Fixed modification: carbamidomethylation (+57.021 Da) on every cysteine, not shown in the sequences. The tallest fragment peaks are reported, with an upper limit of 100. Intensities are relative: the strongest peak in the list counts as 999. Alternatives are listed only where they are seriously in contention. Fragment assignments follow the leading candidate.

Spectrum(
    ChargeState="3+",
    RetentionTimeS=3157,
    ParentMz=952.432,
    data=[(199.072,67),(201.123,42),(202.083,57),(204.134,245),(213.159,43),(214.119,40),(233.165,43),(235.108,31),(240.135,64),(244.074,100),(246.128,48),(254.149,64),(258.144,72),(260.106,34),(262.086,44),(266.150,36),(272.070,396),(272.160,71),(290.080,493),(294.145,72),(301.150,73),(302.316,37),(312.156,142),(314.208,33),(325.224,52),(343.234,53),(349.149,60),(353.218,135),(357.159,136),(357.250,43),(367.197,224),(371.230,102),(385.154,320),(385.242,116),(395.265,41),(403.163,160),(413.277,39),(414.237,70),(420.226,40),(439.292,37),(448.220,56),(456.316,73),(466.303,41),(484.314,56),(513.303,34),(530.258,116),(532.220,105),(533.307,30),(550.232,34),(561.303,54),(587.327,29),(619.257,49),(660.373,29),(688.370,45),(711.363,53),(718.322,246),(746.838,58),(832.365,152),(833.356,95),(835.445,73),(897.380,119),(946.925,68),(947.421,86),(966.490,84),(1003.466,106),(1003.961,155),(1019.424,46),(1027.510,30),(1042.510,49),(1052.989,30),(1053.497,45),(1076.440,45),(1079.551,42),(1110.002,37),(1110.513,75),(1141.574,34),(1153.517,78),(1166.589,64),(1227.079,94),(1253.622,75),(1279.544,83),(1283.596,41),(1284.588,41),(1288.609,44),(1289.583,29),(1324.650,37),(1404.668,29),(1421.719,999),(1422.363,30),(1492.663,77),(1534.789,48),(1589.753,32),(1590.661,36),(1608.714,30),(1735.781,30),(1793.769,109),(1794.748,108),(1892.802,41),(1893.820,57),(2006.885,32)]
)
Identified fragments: y2 +GK (204.134); y3 +Y (367.197); y4 +Y (530.258); y6 +GM (718.322); y7 +D (833.356); y8 +W (1019.424); y10 +PY (1279.544); y12 +GR (1492.663); y12++ (746.838); y15 +GED (1793.769); y15++ (897.380); y16 +V (1892.802); y16++ (946.925); y17++ +L (1003.466); y18++ +V (1052.989); y19++ +N (1110.002); y20++ +S (1153.517); y21++ +F (1227.079); y22++ +I (1283.596); b2 +EC (290.080); b3 +I (403.163); b4 +F (550.232); y13-NH3 (1590.661); b2-H2O (272.070); b3-H2O (385.154); b4-H2O (532.220); b5-H2O (619.257); b7-H2O (832.365); a2 (262.086); SN internal (202.083); VL internal (213.159); NV internal (214.119); FS internal (235.108); SNV internal (301.150); FSN internal (349.149); SNVL internal (414.237); FSNV internal (448.220); y16++ isotope (947.421); y17++ isotope (1003.961); y18++ isotope (1053.497); y19++ isotope (1110.513); y16 isotope (1893.820)
ID: ECIFSNVLVGEDGRPYWDGMYYGK
Match confidence: 99%
Other contenders: n/a
Elemental formula: C129H183N31O39S2 | Calculated mass: 2854.2731 Da | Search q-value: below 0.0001 | Precursor neutral mass: 2854.274 Da

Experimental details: Taxon: Giardia duodenalis assemblage B. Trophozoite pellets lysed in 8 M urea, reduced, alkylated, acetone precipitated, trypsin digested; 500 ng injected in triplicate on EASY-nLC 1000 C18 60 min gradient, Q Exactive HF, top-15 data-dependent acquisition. Experimental condition: strain: WBC6; material: trophozoites; genotype: wild type (untransfected); medium: modified TYI-S-33. Proteins were digested with trypsin. Fragment spectra were generated by HCD and measured on Q Exactive HF.